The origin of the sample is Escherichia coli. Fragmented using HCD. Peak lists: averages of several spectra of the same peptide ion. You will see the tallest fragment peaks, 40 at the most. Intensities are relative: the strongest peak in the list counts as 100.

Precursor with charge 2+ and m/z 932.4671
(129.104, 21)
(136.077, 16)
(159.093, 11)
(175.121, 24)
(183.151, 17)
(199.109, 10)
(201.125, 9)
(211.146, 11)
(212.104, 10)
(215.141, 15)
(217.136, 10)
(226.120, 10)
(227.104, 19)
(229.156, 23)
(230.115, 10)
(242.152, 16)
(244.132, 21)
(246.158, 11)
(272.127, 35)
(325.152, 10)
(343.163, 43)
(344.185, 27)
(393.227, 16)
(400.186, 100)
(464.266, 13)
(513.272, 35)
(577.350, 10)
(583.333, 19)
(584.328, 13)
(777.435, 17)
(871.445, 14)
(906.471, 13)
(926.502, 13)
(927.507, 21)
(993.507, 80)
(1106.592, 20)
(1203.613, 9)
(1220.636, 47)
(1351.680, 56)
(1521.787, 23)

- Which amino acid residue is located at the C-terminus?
  The residue is arginine (R).

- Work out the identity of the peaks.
  175.121 y1 +R
246.158 y2 +A
393.227 y3 +F
464.266 y4 +A
577.350 y5 +L
777.435 y7 +AE
906.471 y8 +E
993.507 y9 +S
1106.592 y10 +I
1220.636 y11 +N
1351.680 y12 +M
1521.787 y14 +GL
272.127 b2 +[Carbamyl]-DI
343.163 b3 +A
400.186 b4 +G
513.272 b5 +L
871.445 b8 +MNI
1203.613 y11-NH3
325.152 b3-H2O
244.132 a2
201.125 int(IS)
242.152 int(IAG)

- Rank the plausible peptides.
  [Carbamyl]-DIAGLMNISEAELAFAR
Chance of being right: 0.99